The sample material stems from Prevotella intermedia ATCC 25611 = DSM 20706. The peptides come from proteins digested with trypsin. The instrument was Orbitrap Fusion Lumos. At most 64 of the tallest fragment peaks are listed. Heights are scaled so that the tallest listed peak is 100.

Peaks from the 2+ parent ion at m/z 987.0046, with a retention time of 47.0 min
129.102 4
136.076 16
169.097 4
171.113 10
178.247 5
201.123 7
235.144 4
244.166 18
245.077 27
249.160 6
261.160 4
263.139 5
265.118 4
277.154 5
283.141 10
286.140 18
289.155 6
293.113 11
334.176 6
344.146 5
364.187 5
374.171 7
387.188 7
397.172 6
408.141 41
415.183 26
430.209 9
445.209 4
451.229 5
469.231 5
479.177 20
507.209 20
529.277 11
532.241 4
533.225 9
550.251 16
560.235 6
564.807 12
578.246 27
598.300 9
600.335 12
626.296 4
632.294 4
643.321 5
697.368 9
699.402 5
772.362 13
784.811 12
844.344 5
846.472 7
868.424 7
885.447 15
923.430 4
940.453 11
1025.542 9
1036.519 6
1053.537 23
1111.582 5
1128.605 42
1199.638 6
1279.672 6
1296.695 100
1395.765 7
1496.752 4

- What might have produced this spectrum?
  AVDEYVPAPGQFVNELPK
Probability: 99%

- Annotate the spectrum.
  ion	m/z
y1-18	129.102
Imm-Y	136.076
int. PA	169.097
b2	171.113
int. YV-28	235.144
y2	244.166
int. DE	245.077
int. YV	263.139
int. EY-28	265.118
int. PGQ	283.141
b3	286.140
int. EY	293.113
int. VDE	344.146
a4	387.188
b4-18	397.172
int. DEY	408.141
b4	415.183
int. PGQF	430.209
int. PAPGQ	451.229
int. VDEY	507.209
int. PGQFV	529.277
a5	550.251
b5-18	560.235
y10^2	564.807
b5	578.246
int. PAPGQF	598.300
y5	600.335
int. PGQFVN	643.321
y6	699.402
y7	846.472
y10-17	1111.582
y10	1128.605
y11	1199.638
y12-17	1279.672
y12	1296.695
y13	1395.765